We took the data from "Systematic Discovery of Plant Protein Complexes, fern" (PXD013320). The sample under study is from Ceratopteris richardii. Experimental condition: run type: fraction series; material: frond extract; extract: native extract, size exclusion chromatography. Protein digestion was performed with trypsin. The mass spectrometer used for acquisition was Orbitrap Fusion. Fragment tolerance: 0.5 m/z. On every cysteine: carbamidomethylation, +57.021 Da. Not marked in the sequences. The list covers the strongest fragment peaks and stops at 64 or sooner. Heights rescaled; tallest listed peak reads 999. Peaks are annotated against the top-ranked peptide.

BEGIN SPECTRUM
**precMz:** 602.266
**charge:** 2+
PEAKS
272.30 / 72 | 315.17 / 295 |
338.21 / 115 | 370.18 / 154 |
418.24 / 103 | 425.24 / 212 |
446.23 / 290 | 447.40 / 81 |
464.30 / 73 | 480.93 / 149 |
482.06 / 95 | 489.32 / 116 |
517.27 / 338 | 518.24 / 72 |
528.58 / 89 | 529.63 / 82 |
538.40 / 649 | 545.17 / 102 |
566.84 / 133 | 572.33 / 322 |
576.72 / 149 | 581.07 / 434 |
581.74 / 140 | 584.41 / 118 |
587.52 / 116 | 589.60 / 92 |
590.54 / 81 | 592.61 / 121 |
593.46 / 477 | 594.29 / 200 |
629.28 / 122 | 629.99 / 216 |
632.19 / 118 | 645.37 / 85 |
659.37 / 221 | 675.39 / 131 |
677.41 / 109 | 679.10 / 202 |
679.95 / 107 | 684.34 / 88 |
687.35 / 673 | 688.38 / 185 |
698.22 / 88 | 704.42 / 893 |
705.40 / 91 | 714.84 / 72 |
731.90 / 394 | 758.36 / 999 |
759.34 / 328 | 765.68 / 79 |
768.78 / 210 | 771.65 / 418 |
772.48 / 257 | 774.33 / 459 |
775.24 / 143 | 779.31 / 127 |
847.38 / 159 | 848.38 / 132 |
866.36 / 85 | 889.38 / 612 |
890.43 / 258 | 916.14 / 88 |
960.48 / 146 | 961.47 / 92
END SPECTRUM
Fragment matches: [(338.21, "y_2 +YR"), (425.24, "y_3 +S"), (572.33, "y_4 +F"), (687.35, "y_5 +D"), (758.36, "y_6 +A"), (889.38, "y_7 +M"), (538.40, "y_8^2 +W"), (566.84, "y_9^2 +G"), (315.17, "b_3 +AGW"), (446.23, "b_4 +M"), (517.27, "b_5 +A"), (632.19, "b_6 +D"), (779.31, "b_7 +F"), (866.36, "b_8 +S"), (418.24, "a_4"), (593.46, "parent-18^2"), (447.40, "b_4 iso1"), (518.24, "b_5 iso1"), (688.38, "y_5 iso1"), (759.34, "y_6 iso1"), (890.43, "y_7 iso1")]
Candidate: AGWMADFSYR
Probability correct: 99%
Mods: none; Calculated monoisotopic mass: 1202.5179 Da; Intensity explained: 47%; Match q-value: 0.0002; Residues the ladder does not order: Y9-R10